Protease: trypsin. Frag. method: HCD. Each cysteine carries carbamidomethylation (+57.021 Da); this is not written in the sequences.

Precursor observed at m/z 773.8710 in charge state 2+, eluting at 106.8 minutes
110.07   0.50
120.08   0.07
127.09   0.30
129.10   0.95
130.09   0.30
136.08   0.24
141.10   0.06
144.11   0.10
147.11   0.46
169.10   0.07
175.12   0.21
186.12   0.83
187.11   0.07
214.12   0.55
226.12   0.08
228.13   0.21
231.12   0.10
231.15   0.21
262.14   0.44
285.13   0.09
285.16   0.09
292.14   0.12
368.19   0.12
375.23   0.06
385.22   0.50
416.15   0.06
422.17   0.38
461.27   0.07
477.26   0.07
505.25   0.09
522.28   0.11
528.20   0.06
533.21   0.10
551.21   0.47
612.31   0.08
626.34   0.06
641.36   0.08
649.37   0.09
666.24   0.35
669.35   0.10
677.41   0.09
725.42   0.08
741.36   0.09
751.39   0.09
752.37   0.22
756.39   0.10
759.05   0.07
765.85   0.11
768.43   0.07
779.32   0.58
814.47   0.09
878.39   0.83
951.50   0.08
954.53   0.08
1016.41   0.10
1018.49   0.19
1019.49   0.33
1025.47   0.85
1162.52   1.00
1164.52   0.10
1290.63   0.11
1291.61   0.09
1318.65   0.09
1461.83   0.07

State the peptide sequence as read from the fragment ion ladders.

The precursor's neutral mass is 1545.727 Da, given m/z 773.8710 and charge 2+.

Here is the y series, read from the C-terminus and starting from water plus a proton (19.018):
y1 147.11: +128.09 = K
y2 262.14: +115.03 = D
y3 422.17: +160.03 = C(+57.02)
y4 551.21: +129.04 = E
y5 666.24: +115.03 = D
y6 779.32: +113.08 = L/I
y7 878.39: +99.07 = V
y8 1025.47: +147.08 = F
y9 1162.52: +137.05 = H
y10 1290.63: +128.11 = K
MH+ - last y ion: 256.10 = perhaps Q + Q

b ladder, starting at 1.007 for a proton, read from the N-terminus:
b(n) 385.22: +384.21 = a gap that this step does not resolve
b(n) 522.28: +137.06 = H
b(n) 669.35: +147.07 = F
b(n) 768.43: +99.08 = V

Partial sequence: (256.10 Da)KHFVLDECDK. L is written for L/I.

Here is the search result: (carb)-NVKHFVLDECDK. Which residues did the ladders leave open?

256.10 = (carb)-NV (calculated 256.117)
Peptide mass: 1545.725 Da (calculated).

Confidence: probable, 90%
Other candidates: NVK(carb)HFVLDECDK (outside chance, 5%)
Annotated peaks (top candidate): 1162.52 is y9, 129.10 is y1-18, 1025.47 is y8, 878.39 is y7, 779.32 is y6, 110.07 is imm H, 385.22 is b3, 551.21 is y4, 147.11 is y1, 262.14 is y2, 422.17 is y3, 666.24 is y5, 130.09 is y1-17, 368.19 is b3-17, 1290.63 is y10, 522.28 is b4, 669.35 is b5, 533.21 is y4-18, 285.13 is internal HF, 751.39 is b6-17, 505.25 is b4-17, 768.43 is b6, 120.08 is imm F